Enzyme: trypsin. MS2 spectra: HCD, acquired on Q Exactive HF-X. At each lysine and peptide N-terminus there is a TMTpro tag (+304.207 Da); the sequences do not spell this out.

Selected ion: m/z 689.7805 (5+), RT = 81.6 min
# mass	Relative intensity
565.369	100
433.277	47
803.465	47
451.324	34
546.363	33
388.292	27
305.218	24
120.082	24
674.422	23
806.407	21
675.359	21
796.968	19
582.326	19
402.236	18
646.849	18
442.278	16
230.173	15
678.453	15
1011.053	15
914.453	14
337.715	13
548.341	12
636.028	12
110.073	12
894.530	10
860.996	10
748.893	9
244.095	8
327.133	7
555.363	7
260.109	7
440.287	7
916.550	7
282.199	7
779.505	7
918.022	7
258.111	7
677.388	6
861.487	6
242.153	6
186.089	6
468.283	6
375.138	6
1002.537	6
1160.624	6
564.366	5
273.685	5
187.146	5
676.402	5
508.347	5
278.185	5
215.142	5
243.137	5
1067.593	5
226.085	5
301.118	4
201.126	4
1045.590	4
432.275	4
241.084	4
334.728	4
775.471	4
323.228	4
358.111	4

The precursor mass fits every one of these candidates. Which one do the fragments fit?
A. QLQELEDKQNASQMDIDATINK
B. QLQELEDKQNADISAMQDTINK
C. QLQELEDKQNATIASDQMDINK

The peptide is QLQELEDKQNADISAMQDTINK (B). Matched b and y ions stand at 14 for A, 17 for B and 13 for C.

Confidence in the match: very high, 99%
Labelled peaks:
  451.324 y1 +K
  565.369 y2 +N
  678.453 y3 +I
  779.505 y4 +T
  894.530 y5 +D
  433.277 b1 +Q
  546.363 b2 +L
  674.422 b3 +Q
  803.465 b4 +E
  916.550 b5 +L
  1045.590 b6 +E
  1160.624 b7 +D
  796.968 b8(2+) +K
  860.996 b9(2+) +Q
  918.022 b10(2+) +N
  1011.053 b12(2+) +AD
  1067.593 b13(2+) +I
  548.341 y2-NH3
  1002.537 b12-NH3(2+)
  775.471 a4
  186.089 int. NA
  187.146 int. TI-CO
  201.126 int. IS
  215.142 int. TI
  242.153 int. LQ
  243.137 int. EL
  244.095 int. QD
  258.111 int. QE
  260.109 int. MQ
  301.118 int. NAD
  375.138 int. MQD
  676.402 int. DKQ
  677.388 int. EDK
  305.218 intact tag